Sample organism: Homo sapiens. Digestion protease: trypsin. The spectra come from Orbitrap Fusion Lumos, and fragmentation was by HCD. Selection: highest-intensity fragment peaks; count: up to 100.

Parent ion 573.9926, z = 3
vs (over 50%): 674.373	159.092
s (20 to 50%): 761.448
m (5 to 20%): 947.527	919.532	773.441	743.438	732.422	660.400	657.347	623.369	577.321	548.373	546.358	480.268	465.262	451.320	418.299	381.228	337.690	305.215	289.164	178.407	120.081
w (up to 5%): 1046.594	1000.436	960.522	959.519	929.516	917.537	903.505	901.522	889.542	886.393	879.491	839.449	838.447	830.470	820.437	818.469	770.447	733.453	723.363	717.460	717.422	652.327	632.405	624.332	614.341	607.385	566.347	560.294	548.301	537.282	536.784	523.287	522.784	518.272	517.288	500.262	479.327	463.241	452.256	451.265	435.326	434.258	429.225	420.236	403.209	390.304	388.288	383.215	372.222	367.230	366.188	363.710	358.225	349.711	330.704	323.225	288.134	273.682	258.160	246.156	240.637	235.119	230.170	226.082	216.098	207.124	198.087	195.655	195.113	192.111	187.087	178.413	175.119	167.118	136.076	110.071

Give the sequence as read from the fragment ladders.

With m/z 573.9926 and charge 3+, the precursor has a neutral mass of 1718.956 Da.

y series, read from the C-terminus, beginning at water plus a proton (19.018):
y1 175.119: +156.101 = R
y2 246.156: +71.037 = A
y3 383.215: +137.059 = H
y4 480.268: +97.053 = P
y5 577.321: +97.053 = P
y6 674.373: +97.052 = P
y7 773.441: +99.068 = V
y8 959.519: +186.078 = W
Going from the last y ion to the whole peptide (MH+): 760.44 = a gap that this step does not resolve

Reading the b ions from the N-terminus, with a proton (1.007) as the start:
b1 418.299: +417.292 = L/I with the terminal +304.21
b2 546.358: +128.059 = Q
b3 660.400: +114.042 = N
b4 761.448: +101.048 = T
b5 947.527: +186.079 = W
b6 1046.594: +99.067 = V

Matched to (+304.21)-IQNTWVPPPHAR, 1718.954 Da calc. The steps do not tell L from I, so the letters chosen there are not shown by the ladders.

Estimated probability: 0.99
Peak assignments: y6 at 674.373; Imm-W at 159.092; b4 at 761.448; b2 at 546.358; b1 at 418.299; b3 at 660.400; y5 at 577.321; y6^2+ at 337.690; y4 at 480.268; b4-H2O at 743.438; y5^2+ at 289.164; y7 at 773.441; b5 at 947.527; y6-NH3 at 657.347; cleaved tag at 305.215; a5 at 919.532; y8 iso1 at 960.522; y8 at 959.519; y5-NH3 at 560.294; internal PH at 235.119; y1 at 175.119; y4-NH3 at 463.241; a1 at 390.304; Imm-H at 110.071; a4 at 733.453; y4^2+ at 240.637; b5-H2O at 929.516; b6 at 1046.594; internal NT-H2O at 198.087; internal PPPHA at 500.262; y3 at 383.215; internal PP at 195.113; y2 at 246.156; y3-NH3 at 366.188; internal PH-CO at 207.124; internal NT at 216.098; a3 at 632.405; internal PP-CO at 167.118; internal TW at 288.134; y3^2+ at 192.111; internal PPHA at 403.209; internal PPPH at 429.225